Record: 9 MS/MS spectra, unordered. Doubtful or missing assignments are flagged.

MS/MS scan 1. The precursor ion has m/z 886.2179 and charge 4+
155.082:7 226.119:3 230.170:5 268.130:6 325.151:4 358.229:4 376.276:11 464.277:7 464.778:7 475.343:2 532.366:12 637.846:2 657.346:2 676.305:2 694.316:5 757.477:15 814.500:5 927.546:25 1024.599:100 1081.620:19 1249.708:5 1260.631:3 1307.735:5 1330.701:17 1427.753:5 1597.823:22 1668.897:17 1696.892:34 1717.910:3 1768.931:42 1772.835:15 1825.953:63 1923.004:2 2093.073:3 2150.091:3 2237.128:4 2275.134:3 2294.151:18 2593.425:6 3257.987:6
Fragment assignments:
376.276 → y1 +K(+229.16)
475.343 → y2 +V
532.366 → y3 +G
757.477 → y5 +PQ
814.500 → y6 +G
927.546 → y7 +P(+15.99)
464.277 → y7++
1024.599 → y8 +P
1081.620 → y9 +G
1249.708 → y11 +PA
1717.910 → y17
358.229 → b2 +(+229.16)-GA
657.346 → b5 +P(+15.99)GE
1427.753 → b11
1597.823 → b13 +P(+15.99)G
1696.892 → b14 +V
2275.134 → b22-H2O
1668.897 → a14
155.082 → internal GP
226.119 → internal PQ
268.130 → internal GPP(+15.99)
325.151 → internal GPP(+15.99)G
230.170 → intact tag
464.778 → y7++ isotope
Ranking:
1) (+229.16)-GAP(+15.99)GEK(+229.16)GEGGP(+15.99)P(+15.99)GVAGPP(+15.99)GGSGPAGPP(+15.99)GPQGVK(+229.16) | very low

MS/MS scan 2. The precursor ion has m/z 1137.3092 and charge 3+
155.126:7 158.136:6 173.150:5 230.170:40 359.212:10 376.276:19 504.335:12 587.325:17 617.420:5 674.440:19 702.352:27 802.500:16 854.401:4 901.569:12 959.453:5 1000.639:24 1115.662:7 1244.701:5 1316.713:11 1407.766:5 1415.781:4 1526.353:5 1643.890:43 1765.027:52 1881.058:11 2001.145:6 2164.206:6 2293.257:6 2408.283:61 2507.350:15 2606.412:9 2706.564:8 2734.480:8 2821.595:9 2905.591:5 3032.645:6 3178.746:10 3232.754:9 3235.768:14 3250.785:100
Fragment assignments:
376.276 → y1 +K(+229.16)
504.335 → y2 +Q
617.420 → y3 +L
674.440 → y4 +G
802.500 → y5 +Q
901.569 → y6 +V
1000.639 → y7 +V
1115.662 → y8 +D
1244.701 → y9 +E
1407.766 → y10 +Y
1765.027 → y11 +K(+229.16)
2706.564 → y17
2821.595 → y18 +D
359.212 → b1 +(+229.16)-E
587.325 → b3 +LD
702.352 → b4 +D
959.453 → b6 +QE
1316.713 → b7 +K(+229.16)
1415.781 → b8 +V
1643.890 → b10 +LD
2001.145 → b11 +K(+229.16)
2164.206 → b12 +Y
2293.257 → b13 +E
2408.283 → b14 +D
2507.350 → b15 +V
2606.412 → b16 +V
2734.480 → b17 +Q
3032.645 → b20 +GLQ
230.170 → intact tag
Ranking:
1) (+229.16)-ELDDQEK(+229.16)VLDK(+229.16)YEDVVQGLQK(+229.16) isolated at M+2 | high

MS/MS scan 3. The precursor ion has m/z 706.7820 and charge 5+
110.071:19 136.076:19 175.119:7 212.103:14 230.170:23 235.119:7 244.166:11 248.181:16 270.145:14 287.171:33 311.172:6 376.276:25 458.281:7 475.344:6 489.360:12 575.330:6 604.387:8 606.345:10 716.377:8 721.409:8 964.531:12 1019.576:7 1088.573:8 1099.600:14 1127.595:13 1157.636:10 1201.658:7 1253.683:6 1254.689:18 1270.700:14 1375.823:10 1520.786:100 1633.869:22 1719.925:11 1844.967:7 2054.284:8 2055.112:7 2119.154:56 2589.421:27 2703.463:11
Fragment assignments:
376.276 → y1 +K(+229.16)
489.360 → y2 +L
604.387 → y3 +D
1019.576 → y7
1253.683 → y9 +PH
1127.595 → y18++
458.281 → b2 +(+229.16)-ID
311.172 → internal PNV
716.377 → internal K(+229.16)NED
110.071 → imm. H
136.076 → imm. Y
230.170 → intact tag
1254.689 → y9 isotope
Ranking:
1) (+229.16)-IDC(+57.02)VSK(+229.16)NEDIPNVAVYPHNGMIDLK(+229.16) isolated at M+1 | medium
2) (+229.16)-IDC(+57.02)VSK(+229.16)N(+0.98)EDIPNVAVYPHNGMIDLK(+229.16) | very low
Deamidation and a 13C precursor both add about 1 Da.

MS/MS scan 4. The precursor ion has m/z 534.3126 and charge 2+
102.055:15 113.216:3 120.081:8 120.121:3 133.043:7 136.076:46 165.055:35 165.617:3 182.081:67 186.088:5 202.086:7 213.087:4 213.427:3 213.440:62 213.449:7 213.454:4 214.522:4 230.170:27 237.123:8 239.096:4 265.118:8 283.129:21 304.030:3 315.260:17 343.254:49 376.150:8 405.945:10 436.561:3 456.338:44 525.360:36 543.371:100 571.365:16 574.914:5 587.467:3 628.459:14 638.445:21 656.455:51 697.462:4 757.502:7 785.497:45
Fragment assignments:
182.081 → y1 +Y
283.129 → y2 +T
343.254 → b1 +(+229.16)-I
456.338 → b2 +I
543.371 → b3 +S
656.455 → b4 +L
785.497 → b5 +E
265.118 → y2-H2O
525.360 → b3-H2O
638.445 → b4-H2O
315.260 → a1
628.459 → a4
757.502 → a5
102.055 → imm. E
136.076 → imm. Y
230.170 → intact tag
Ranking:
1) (+229.16)-IISLETY | high

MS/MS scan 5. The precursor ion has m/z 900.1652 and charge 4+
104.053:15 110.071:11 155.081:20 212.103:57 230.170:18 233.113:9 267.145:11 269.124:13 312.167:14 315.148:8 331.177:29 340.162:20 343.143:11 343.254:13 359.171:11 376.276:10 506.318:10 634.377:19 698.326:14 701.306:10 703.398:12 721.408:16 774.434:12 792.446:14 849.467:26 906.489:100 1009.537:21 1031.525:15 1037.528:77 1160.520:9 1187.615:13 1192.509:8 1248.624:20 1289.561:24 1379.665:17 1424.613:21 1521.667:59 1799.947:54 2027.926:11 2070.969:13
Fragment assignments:
233.113 → y2 +VD
1424.613 → y15
1521.667 → y16 +P
343.254 → b1 +(+229.16)-L
506.318 → b2 +Y
634.377 → b3 +Q
721.408 → b4 +S
792.446 → b5 +A
849.467 → b6 +G
906.489 → b7 +G
1037.528 → b8 +M
1248.624 → b11 +PGG
1379.665 → b12 +M
703.398 → b4-H2O
774.434 → b5-H2O
1009.537 → a8
155.081 → internal PG
212.103 → internal PGG
269.124 → internal PGGG
340.162 → internal PGGGA
343.143 → internal GGMP
359.171 → internal PGGF
104.053 → imm. M
230.170 → intact tag
Ranking:
1) (+229.16)-LYQSAGGMPGGMPGGFPGGGAPPSGGASSGPTIEEVD plus a sodium ion in place of a proton (+21.982 Da), site not determined | low

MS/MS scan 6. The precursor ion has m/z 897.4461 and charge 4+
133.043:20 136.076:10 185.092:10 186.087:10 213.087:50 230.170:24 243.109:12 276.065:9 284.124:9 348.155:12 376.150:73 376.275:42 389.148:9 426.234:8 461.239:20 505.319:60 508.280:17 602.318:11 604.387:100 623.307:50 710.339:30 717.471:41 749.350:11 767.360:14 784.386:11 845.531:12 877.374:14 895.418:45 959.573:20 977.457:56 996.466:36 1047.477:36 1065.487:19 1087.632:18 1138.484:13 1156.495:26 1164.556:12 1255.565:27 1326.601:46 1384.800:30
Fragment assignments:
376.275 → y1 +K(+229.16)
505.319 → y2 +E
604.387 → y3 +V
717.471 → y4 +I
845.531 → y5 +Q
959.573 → y6 +N
1087.632 → y7 +Q
1384.800 → y10 +PSI
508.280 → b2 +(+229.16)-FM
623.307 → b3 +N(+0.98)
710.339 → b4 +S
767.360 → b5 +G
895.418 → b6 +Q
996.466 → b7 +T
1156.495 → b8 +C(+57.02)
1255.565 → b9 +V
1326.601 → b10 +A
749.350 → b5-H2O
1138.484 → b8-H2O
185.092 → internal PS
186.087 → internal GQ
213.087 → internal PD
243.109 → internal QN
276.065 → internal C(+57.02)D
284.124 → internal APD
376.150 → internal PDY
389.148 → internal LC(+57.02)D
426.234 → internal PSIQ
602.318 → internal PDYIL
133.043 → imm. C(cam)
136.076 → imm. Y
230.170 → intact tag
Ranking:
1) (+229.16)-FMN(+0.98)SGQTC(+57.02)VAPDYILC(+57.02)DPSIQNQIVEK(+229.16) | high

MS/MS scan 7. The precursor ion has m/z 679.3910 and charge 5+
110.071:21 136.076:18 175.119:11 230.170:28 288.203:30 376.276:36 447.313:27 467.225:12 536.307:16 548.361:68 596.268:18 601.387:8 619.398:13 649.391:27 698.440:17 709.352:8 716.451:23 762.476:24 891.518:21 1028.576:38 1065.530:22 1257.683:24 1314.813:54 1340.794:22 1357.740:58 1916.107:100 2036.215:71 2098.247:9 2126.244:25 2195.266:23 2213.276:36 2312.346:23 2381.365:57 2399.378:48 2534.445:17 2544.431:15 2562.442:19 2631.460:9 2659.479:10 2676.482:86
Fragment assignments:
376.276 → y1 +K(+229.16)
447.313 → y2 +A
548.361 → y3 +T
619.398 → y4 +A
716.451 → y5 +P
1257.683 → b7
1916.107 → b11
2126.244 → b13 +PI
2213.276 → b14 +S
2312.346 → b15 +V
2399.378 → b16 +S
2562.442 → b17 +Y
2676.482 → b18 +N
601.387 → y4-H2O
698.440 → y5-H2O
2195.266 → b14-H2O
2381.365 → b16-H2O
2544.431 → b17-H2O
2659.479 → b18-NH3
2098.247 → a13
2534.445 → a17
110.071 → imm. H
136.076 → imm. Y
230.170 → intact tag
Ranking:
1) (+229.16)-TSETK(+229.16)HDTSLK(+229.16)PISVSYNPATAK(+229.16) isolated at M+1 | high

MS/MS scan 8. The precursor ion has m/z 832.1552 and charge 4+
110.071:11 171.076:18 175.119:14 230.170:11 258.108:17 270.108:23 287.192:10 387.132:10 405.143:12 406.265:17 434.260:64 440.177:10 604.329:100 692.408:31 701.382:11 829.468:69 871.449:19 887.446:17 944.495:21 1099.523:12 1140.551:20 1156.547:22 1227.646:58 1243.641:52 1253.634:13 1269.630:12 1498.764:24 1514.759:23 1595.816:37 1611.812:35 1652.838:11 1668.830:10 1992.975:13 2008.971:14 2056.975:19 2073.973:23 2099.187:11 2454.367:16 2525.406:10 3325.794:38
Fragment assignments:
175.119 → y1 +R
692.408 → y6
829.468 → y7 +H
944.495 → y8 +D
1227.646 → y11 +PSV
1498.764 → y14 +P(+15.99)GT
1611.812 → y15 +P(+15.99)
1668.830 → y16 +G
2056.975 → y20
287.192 → b1 +(+229.16)-G
434.260 → b2 +F
604.329 → b4 +P(+15.99)G
701.382 → b5 +P
871.449 → b7 +P(+15.99)G
1099.523 → b9 +P(+15.99)D
1156.547 → b10 +G
1269.630 → b11 +L
406.265 → a2
171.076 → internal P(+15.99)G
258.108 → internal P(+15.99)GS
110.071 → imm. H
230.170 → intact tag
Ranking:
1) (+229.16)-GFP(+15.99)GPP(+15.99)GP(+15.99)DGLP(+15.99)GSMGP(+15.99)P(+15.99)GTPSVDHGFLVTR | very low
2) (+229.16)-GFP(+15.99)GPP(+15.99)GP(+15.99)DGLP(+15.99)GSMGPP(+15.99)GTP(+15.99)SVDHGFLVTR | very low
3) (+229.16)-GFP(+15.99)GPP(+15.99)GP(+15.99)DGLP(+15.99)GSM(+15.99)GPP(+15.99)GTPSVDHGFLVTR | very low
The fragments leave the site open.

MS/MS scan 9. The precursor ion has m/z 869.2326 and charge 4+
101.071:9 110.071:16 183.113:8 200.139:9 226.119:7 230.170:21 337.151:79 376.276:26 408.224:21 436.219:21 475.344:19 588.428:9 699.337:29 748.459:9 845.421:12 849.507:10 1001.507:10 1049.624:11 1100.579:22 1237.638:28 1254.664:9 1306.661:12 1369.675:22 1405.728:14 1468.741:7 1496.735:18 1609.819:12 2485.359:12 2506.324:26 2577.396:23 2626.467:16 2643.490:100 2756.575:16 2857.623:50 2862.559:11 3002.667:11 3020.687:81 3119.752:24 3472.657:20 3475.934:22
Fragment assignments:
376.276 → y1 +K(+229.16)
475.344 → y2 +V
588.428 → y3 +L
748.459 → y4 +C(+57.02)
849.507 → y5 +T
1049.624 → y7 +SL
2643.490 → y19
2756.575 → y20 +L
2857.623 → y21 +T
3020.687 → y22 +Y
3119.752 → y23 +V
2626.467 → y19-NH3
3002.667 → y22-H2O
337.151 → b3-H2O
436.219 → b4-H2O
226.119 → internal PQ
101.071 → imm. Q
230.170 → intact tag
Ranking:
1) EPQVYTLPPSRDELTK(+229.16)NQVSLTC(+57.02)LVK(+229.16) | fairly high

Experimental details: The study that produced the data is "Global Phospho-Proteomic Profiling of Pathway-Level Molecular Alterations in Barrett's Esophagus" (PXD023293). Organism of origin: Homo sapiens. The proteins were cleaved with trypsin. These spectra were measured on Q Exactive HF-X. Fragments with a clear isotope pattern were recalculated as singly charged ions.